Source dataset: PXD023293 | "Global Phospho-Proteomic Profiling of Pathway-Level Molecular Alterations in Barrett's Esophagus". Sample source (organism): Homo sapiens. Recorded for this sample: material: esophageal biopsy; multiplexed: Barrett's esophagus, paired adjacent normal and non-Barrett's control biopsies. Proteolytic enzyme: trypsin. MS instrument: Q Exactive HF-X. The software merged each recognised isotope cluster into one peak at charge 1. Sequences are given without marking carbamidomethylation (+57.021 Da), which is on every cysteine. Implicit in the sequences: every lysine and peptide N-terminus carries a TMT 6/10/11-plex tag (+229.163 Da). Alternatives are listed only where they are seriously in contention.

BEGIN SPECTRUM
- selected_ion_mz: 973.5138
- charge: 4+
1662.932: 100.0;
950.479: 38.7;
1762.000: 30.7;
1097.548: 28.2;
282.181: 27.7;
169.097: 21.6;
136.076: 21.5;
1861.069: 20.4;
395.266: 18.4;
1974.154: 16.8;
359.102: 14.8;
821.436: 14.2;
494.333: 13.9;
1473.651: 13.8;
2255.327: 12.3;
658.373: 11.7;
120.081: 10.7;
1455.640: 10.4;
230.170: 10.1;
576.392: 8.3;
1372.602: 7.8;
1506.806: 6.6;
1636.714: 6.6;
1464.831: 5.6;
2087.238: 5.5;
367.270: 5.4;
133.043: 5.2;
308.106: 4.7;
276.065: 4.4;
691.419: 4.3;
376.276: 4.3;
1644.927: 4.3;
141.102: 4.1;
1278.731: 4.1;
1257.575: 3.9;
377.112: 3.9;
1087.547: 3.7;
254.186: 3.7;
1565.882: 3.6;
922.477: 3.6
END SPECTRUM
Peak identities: immonium F at 120.081, immonium C(cam) at 133.043, immonium Y at 136.076, int PA-CO at 141.102, int PA at 169.097, cleaved tag at 230.170, int CD at 276.065, int PAI at 282.181, int FC at 308.106, int CDT-H2O at 359.102, y1 at 376.276, int CDT at 377.112, int PAII at 395.266, int PAIIV at 494.333, y3 at 576.392, b4 at 658.373, y4 at 691.419, b5 at 821.436, a6 at 922.477, b6 at 950.479, b7 at 1097.548, b8 at 1257.575, y7 at 1278.731, b9 at 1372.602, b10-H2O at 1455.640, y9 at 1464.831, b10 at 1473.651, y10 at 1565.882, b11 at 1636.714, y11-H2O at 1644.927, y11 at 1662.932, y12 at 1762.000, y13 at 1861.069, y14 at 1974.154, y15 at 2087.238, y17 at 2255.327
Candidate sequences:
1) INSNYEFCDTYPAIIVVPTSVKDDDLSK [near certain, 99%]
PTMs: only the fixed ones
Calculated monoisotopic mass: 3890.0268 Da
Precursor mass error: -0.2 ppm
Explained intensity: 96%
Cleavages seen: 19 of 27
Taxon: Homo sapiens
Residues the ladder does not order: I1-N4, P12-A13, S20-V21, K22-D24, L26-S27